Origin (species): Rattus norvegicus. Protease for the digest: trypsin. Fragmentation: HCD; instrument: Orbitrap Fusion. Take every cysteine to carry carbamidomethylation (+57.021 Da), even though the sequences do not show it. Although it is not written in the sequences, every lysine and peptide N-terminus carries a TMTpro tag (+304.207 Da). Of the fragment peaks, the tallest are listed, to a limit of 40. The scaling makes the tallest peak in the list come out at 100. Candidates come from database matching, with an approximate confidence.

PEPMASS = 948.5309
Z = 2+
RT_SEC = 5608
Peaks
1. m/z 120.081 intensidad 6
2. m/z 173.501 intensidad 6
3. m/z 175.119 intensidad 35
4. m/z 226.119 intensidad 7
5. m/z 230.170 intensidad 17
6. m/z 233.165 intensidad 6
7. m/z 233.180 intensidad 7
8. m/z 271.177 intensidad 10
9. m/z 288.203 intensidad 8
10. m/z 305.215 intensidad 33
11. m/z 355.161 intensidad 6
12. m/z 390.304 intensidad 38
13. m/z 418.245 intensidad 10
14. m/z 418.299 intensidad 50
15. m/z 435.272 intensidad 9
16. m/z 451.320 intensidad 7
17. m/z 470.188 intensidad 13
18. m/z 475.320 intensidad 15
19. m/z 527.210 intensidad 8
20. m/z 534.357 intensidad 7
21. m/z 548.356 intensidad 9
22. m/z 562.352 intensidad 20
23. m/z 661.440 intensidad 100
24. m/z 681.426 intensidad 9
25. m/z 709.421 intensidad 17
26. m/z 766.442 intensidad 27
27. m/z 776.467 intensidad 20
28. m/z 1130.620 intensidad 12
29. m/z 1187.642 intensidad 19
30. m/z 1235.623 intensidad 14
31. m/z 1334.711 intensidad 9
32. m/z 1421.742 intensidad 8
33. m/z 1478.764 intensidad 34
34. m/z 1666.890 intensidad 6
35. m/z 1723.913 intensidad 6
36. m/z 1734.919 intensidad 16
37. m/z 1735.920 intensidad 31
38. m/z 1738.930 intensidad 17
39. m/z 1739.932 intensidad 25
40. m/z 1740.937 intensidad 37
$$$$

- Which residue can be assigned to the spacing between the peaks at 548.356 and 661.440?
  The separation is 113.084, consistent with leucine or isoleucine (L/I) at residue mass 113.084.

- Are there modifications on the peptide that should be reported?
  None to report.

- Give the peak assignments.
  661.44,y5
418.30,b1
390.30,a1
175.12,y1
1478.76,y13
305.22,whole tag
766.44,b5
776.47,y6
562.35,b3
1187.64,y10
709.42,b4
475.32,b2
1235.62,b9
470.19,internal PQED
1130.62,y9
271.18,y2-NH3
418.25,y3-NH3
1334.71,y11
681.43,a4
435.27,y3
548.36,y4
288.20,y2
1421.74,y12
226.12,internal PQ
534.36,a3
355.16,internal PQE
120.08,Imm-F

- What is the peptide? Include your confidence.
  IGSFGPQEDLLFLR (0.99)